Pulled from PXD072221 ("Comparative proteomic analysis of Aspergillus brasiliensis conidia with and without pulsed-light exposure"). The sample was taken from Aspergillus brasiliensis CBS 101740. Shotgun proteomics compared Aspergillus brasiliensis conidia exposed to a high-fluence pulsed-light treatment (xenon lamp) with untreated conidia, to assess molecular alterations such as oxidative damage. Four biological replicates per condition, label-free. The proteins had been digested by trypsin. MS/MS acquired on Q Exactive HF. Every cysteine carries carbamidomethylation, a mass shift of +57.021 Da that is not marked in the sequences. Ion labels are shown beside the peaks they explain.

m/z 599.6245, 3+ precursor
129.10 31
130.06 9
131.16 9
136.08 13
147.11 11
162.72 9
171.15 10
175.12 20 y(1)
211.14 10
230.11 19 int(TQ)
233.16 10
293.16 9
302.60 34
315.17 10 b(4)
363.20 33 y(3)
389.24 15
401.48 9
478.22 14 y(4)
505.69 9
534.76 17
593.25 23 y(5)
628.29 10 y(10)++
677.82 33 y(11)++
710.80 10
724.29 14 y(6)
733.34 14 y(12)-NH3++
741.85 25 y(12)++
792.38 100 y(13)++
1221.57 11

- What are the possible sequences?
  GGVTQVRVEFMDDTSR (confident, 99%)

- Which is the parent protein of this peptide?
  40S ribosomal protein S28 (ASPBRDRAFT_48680, A0A1L9U4Y6), residues 24 to 39.

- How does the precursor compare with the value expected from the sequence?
  The error is -0.3 ppm relative to the theoretical m/z of 599.6247.

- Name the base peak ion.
  m/z 792.38 is labelled y(13)++, which refers to the last 13 residues (TQVRVEFMDDTSR), charge 2+.

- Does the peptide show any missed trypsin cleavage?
  missed=1; after R7.